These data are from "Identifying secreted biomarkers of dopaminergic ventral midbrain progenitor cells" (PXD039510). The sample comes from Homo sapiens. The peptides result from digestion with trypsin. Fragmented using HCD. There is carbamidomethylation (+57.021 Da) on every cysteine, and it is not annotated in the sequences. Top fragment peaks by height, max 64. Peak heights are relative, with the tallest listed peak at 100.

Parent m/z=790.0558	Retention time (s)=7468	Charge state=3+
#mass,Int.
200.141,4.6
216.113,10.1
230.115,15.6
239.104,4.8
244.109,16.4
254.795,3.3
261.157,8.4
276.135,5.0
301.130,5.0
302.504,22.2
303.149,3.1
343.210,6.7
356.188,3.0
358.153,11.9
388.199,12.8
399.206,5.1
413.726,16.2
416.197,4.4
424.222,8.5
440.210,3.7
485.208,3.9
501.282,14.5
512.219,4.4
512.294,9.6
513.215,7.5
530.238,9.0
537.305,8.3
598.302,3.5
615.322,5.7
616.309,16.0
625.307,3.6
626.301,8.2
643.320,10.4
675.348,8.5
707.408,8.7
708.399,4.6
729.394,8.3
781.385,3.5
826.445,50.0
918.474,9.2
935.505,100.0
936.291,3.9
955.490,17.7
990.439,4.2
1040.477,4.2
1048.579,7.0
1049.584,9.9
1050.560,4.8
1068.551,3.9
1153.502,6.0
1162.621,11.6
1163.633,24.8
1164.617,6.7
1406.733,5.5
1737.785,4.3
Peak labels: y3 = 343.21 | y5 = 501.28 | y6 = 616.31 | y7 = 729.39 | y8 = 826.45 | y8++ = 413.73 | y9 = 955.49 | b10 = 1153.50 | y6-H2O = 598.30 | y7-H2O++ = 356.19 | y10-H2O = 1050.56 | b6-NH3 = 615.32 | int YFI = 424.22
Peptide matches:
1) GVFQLSNEDYFIEPLDSAPAR, probability 90%
PTMs: none | Molecular formula: C107H158N26O35 | Precursor error: +3.1 ppm | Share of listed intensity explained: 28% | From protein: A disintegrin and metalloproteinase with thrombospondin motifs 7 (ADAMTS7, Q9UKP4) | Order taken from the database: G1-Y10, F11-I12, S17-A18, P19-R21